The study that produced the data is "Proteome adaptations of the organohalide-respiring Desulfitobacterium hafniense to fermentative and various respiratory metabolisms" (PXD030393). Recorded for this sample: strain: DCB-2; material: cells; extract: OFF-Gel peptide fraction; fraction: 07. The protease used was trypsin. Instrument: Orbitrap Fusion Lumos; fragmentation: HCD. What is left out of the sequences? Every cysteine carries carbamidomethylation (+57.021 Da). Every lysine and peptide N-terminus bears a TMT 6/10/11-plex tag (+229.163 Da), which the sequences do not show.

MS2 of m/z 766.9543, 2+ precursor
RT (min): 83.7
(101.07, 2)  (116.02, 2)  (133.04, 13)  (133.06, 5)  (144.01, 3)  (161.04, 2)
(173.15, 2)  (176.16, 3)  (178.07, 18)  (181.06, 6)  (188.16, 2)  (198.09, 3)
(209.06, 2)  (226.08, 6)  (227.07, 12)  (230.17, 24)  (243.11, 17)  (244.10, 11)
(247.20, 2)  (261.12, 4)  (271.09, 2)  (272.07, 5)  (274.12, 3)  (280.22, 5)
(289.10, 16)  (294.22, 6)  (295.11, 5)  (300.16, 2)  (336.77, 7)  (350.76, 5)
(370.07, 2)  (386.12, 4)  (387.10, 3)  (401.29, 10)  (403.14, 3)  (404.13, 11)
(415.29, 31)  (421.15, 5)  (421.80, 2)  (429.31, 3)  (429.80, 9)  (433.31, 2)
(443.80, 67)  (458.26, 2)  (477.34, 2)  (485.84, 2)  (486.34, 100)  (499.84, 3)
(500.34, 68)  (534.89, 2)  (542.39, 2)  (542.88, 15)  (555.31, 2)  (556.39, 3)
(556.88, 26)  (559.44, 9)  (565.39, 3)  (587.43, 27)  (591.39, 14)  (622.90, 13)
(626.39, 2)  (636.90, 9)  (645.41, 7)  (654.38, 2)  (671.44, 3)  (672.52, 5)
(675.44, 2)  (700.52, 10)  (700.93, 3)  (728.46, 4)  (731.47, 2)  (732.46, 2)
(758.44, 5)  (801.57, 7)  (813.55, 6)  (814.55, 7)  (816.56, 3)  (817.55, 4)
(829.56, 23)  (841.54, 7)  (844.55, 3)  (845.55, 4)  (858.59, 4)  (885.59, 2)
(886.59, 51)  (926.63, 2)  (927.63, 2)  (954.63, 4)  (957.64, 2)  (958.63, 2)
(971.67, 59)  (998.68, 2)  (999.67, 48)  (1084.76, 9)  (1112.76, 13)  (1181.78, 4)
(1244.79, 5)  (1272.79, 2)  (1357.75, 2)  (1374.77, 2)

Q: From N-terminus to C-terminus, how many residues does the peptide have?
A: Number of residues: 9.

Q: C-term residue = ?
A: Asparagine [N].

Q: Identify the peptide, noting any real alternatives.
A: KLEGLICQN
Assignment confidence: confident

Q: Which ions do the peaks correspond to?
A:
- 500.34: b5 2+
- 443.80: b4 2+
- 971.67: a5
- 886.59: b4
- 999.67: b5
- 587.43: b1
- 556.88: b6 2+
- 230.17: whole tag
- 829.56: b3
- 243.11: y2-H2O
- 289.10: int CQ
- 133.04: C(cam) immonium
- 1112.76: b6
- 244.10: y2-NH3
- 404.13: y3-NH3
- 700.52: b2
- 1084.76: a6
- 636.90: b7 2+
- 559.44: a1
- 801.57: a3
- 672.52: a2
- 758.44: parent-NH3 2+
- 133.06: y1
- 421.15: y3
- 1244.79: a7
- 858.59: a4
- 261.12: y2
- 274.12: int IC
- 403.14: y3-H2O
- 700.93: b8 2+
- 101.07: Q immonium
- 1272.79: b7
- 300.16: int LEG

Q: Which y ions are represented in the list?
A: y1, y2 and y3.

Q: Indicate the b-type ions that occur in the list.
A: b1, b2, b3, b4, b5, b6, b7 and b8.

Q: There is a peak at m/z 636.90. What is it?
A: m/z 636.90 is b7 2+: the first 7 residues (KLEGLIC), charge 2+.